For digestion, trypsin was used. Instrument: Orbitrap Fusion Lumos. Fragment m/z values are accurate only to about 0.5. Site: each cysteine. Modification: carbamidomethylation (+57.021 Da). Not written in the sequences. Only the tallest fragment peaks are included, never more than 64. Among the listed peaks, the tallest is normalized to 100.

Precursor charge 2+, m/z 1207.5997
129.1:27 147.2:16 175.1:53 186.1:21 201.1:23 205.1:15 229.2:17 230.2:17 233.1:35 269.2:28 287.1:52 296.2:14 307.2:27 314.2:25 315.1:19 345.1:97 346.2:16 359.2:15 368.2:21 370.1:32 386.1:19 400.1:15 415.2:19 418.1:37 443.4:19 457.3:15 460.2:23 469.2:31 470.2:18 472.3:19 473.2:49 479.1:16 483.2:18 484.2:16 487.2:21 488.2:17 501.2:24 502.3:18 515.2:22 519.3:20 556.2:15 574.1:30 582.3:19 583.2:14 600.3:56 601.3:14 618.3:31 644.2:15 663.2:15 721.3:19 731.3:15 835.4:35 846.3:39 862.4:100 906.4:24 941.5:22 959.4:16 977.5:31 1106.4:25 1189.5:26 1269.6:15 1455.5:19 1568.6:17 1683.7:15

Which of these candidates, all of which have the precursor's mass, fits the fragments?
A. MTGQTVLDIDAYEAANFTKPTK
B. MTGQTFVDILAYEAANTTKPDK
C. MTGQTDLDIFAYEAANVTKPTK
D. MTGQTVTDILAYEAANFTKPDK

A fits best. Matches (b and y ions) = 20 for A, 7 for B, 8 for C and 7 for D.

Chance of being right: 99%
What each peak is: 345.1 -> y3; 600.3 -> b6-H2O; 473.2 -> y4; 846.3 -> b8; 418.1 -> b4; 233.1 -> b2; 835.4 -> y7; 618.3 -> b6; 977.5 -> y9; 574.1 -> y5; 129.1 -> y1-H2O; 1106.4 -> y10; 906.4 -> y8; 501.2 -> b5-H2O; 941.5 -> b9-H2O; 721.3 -> y6; 1455.5 -> y13; 1568.6 -> y14; 147.2 -> y1; 959.4 -> b9; 400.1 -> b4-H2O; 205.1 -> a2; 1269.6 -> y11; 731.3 -> b7; 1683.7 -> y15; 556.2 -> y5-H2O; 601.3 -> b6-H2O iso1